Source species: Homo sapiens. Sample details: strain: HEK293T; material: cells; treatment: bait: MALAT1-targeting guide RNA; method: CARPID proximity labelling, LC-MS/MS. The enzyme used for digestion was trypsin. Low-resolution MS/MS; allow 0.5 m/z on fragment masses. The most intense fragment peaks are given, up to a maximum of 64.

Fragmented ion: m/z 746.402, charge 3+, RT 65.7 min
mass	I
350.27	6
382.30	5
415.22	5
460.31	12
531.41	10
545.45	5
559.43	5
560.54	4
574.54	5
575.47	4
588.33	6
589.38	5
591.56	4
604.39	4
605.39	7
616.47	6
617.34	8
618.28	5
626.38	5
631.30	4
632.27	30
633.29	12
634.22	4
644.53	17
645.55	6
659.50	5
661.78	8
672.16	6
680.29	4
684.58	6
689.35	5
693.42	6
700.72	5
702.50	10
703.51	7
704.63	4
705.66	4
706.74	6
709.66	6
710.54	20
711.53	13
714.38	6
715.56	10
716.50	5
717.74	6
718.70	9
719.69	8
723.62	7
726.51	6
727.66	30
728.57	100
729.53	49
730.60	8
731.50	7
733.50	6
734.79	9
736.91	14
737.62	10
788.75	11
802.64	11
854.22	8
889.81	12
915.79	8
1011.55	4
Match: NTSELVSSEVYLLSALAALQ[+0.9840]K, 0.95
PTMs: deamidation on Q20
Chemical formula: C99H165N23O35
Calculated monoisotopic mass: 2236.1838 Da
Explained intensity: 22%
Backbone bonds with an ion: 7 of 20
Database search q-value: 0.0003
From protein: HEAT repeat-containing protein 1 (HEATR1, Q9H583)
Location: 1746-1766
Organism: Homo sapiens
Measured neutral mass: 2236.184 Da
Residues whose order the peaks leave open: N1-L5, V6-S8, E9-L12, A15-L16, A18-K21
Annotation:
ion	m/z
y4	460.31
y5	531.41
b5	545.45
y6 or b6	644.53
y13++	710.54
y7	715.56
y7 iso1	716.50
b13++	718.70
b15-H2O++ or y15-H2O++	788.75
y8	802.64
b16++	854.22
b17++	889.81
y9	915.79